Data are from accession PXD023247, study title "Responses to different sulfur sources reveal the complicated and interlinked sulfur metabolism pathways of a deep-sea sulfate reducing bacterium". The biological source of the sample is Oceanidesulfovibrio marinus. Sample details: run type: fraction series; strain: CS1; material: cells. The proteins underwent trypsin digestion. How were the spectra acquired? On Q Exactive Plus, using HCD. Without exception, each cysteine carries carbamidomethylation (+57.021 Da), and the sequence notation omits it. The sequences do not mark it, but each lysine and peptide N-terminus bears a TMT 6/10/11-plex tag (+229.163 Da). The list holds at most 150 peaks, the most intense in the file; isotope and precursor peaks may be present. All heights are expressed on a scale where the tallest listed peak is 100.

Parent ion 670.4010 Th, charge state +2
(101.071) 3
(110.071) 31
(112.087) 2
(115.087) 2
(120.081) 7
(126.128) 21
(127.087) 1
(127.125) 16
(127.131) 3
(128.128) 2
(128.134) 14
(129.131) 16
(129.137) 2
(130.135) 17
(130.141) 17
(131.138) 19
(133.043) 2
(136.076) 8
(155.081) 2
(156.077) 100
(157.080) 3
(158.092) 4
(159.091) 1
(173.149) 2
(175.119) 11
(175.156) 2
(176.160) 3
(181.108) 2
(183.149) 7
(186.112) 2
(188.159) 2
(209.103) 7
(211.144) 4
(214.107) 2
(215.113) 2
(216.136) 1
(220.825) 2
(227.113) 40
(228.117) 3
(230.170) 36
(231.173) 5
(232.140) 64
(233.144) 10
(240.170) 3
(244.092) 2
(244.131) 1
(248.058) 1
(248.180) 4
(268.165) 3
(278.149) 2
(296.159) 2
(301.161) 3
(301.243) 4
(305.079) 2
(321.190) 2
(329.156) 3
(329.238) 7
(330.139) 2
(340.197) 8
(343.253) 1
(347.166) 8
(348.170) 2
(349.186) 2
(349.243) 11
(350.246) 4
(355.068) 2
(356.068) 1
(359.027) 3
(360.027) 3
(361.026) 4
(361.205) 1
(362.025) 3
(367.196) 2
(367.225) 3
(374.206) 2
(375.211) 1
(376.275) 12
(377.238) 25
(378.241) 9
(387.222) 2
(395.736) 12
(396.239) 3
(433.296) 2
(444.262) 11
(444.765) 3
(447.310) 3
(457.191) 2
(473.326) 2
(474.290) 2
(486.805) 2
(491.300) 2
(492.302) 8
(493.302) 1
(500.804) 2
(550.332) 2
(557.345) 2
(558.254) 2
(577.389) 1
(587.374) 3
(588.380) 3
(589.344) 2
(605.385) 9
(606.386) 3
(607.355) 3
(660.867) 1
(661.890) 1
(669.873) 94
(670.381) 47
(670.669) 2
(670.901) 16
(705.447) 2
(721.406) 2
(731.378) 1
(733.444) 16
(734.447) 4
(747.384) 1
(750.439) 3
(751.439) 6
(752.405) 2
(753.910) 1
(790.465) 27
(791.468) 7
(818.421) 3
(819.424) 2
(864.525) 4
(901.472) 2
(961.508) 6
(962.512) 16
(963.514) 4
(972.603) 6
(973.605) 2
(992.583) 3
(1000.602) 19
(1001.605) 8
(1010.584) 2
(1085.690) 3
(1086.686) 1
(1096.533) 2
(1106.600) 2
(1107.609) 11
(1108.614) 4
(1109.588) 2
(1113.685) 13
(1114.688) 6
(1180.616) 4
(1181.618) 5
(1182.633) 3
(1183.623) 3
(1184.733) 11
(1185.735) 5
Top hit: VYLQGPLLAH
ID confidence: 0.99
Calculated mass: 1338.7863 Da
Matched intensity: 49%
Backbone bonds with an ion: 8 of 9
Organism: Oceanidesulfovibrio marinus
Neutral mass: 1338.787 Da
Order not shown by the fragments: P6-L7
Assignments: 156.077 y1, 227.113 y2, 340.197 y3, 550.332 y5, 607.355 y6, 329.238 b1, 492.302 b2, 605.385 b3, 733.444 b4, 790.465 b5, 1000.602 b7, 1113.685 b8, 209.103 y2-H2O, 474.290 b2-H2O, 587.374 b3-H2O, 301.243 a1, 577.389 a3, 705.447 a4, 972.603 a7, 1085.690 a8, 661.890 prec-NH3++, 127.087 int(GP-CO), 155.081 int(GP), 183.149 int(PL-CO), 211.144 int(PL), 268.165 int(GPL), 101.071 immonium Q, 110.071 immonium H, 136.076 immonium Y, 230.170 whole tag, 126.128 reporter ion, 127.125 reporter ion, 127.131 reporter ion, 128.128 reporter ion, 128.134 reporter ion, 129.131 reporter ion, 129.137 reporter ion, 130.135 reporter ion, 130.141 reporter ion, 131.138 reporter ion, 157.080 y1 13C, 228.117 y2 13C, 231.173 whole tag 13C, 493.302 b2 13C, 606.386 b3 13C, 734.447 b4 13C, 791.468 b5 13C, 973.605 a7 13C, 1001.605 b7 13C, 1086.686 a8 13C, 1114.688 b8 13C